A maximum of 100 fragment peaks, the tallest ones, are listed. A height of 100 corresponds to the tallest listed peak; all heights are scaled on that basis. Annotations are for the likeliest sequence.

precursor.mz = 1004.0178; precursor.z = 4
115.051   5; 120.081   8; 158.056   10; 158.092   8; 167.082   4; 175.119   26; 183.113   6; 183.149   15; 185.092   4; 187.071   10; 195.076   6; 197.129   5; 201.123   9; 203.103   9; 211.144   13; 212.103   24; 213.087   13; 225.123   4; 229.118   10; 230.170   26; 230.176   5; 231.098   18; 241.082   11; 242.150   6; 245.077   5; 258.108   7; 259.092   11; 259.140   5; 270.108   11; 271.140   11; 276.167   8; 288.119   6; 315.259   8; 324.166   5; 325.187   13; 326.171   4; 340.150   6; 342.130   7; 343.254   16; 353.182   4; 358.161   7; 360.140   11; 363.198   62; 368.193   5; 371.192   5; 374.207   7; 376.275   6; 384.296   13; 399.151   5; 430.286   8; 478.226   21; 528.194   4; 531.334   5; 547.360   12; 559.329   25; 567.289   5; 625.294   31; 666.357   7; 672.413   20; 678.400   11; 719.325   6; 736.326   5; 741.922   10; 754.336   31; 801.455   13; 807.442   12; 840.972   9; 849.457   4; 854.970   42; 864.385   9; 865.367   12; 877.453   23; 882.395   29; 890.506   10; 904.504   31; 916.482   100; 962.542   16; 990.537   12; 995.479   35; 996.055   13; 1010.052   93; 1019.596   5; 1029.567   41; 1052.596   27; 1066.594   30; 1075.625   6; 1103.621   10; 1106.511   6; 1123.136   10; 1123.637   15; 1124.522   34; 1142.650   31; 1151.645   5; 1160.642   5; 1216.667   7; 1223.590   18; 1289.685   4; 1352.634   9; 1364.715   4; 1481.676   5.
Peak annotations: 175.119 y1 +R, 276.167 y2 +T, 363.198 y3 +S, 478.226 y4 +D, 625.294 y5 +F, 754.336 y6 +E, 882.395 y7 +Q, 995.479 y8 +L, 1124.522 y9 +E, 1223.590 y10 +V, 1352.634 y11 +E, 1481.676 y12 +E, 343.254 b1 +[TMT6plex]-L, 430.286 b2 +S, 559.329 b3 +E, 672.413 b4 +L, 801.455 b5 +E, 916.482 b6 +D, 1029.567 b7 +L, 1142.650 b8 +L, 741.922 b11++ +PSR, 854.970 b13++ +PE, 904.504 b14++ +V, 1010.052 b16++ +PN, 1066.594 b17++ +I, 1123.136 b18++ +I, 1151.645 b19++ +G, 158.092 y1-NH3, 259.140 y2-NH3, 736.326 y6-H2O, 864.385 y7-H2O, 865.367 y7-NH3, 1106.511 y9-H2O, 315.259 a1, 531.334 a3, 167.082 int PS-H2O, 183.149 int LP-CO, 185.092 int PS, 187.071 int GE, 197.129 int VP, 201.123 int DL-CO, 203.103 int ET-CO, 211.144 int LP, 212.103 int PN, 213.087 int ET-H2O, 229.118 int DL, 231.098 int ET, 241.082 int EE-H2O, 242.150 int LQ, 245.077 int ED, 258.108 int QE, 259.092 int EE, 270.108 int GET-H2O, 288.119 int GET, 325.187 int PNI, 326.171 int PEV, 340.150 int LED-H2O, 342.130 int ETE-H2O, 353.182 int ELQ-H2O, 358.161 int LED, 360.140 int ETE, 371.192 int ELQ, 567.289 int PSRPE, 666.357 int PSRPEV, 120.081 F immonium, 230.170 intact tag, 1123.637 b18++ isotope
Peptide candidates:
1. [TMT6plex]-LSELEDLLPSRPEVPNIIGETEEVELQEFDSTR	99%
Formula: C172[13C]4H283N42[15N]O63; Monoisotopic mass: 4012.0367 Da; Precursor error: +1.3 ppm; Share of listed intensity explained: 80%; Bond coverage: 27 of 32; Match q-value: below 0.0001; Species: Homo sapiens; Precursor neutral mass: 4012.042 Da; Order taken from the database: P9-R11, P12-E13, P15-N16, E20-T21

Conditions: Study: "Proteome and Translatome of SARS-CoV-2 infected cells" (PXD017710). The material is from Homo sapiens. The sample: run type: fraction series; material: cells; fraction: 3. Proteolytic enzyme: trypsin. Recorded with HCD fragmentation (instrument: Q Exactive HF).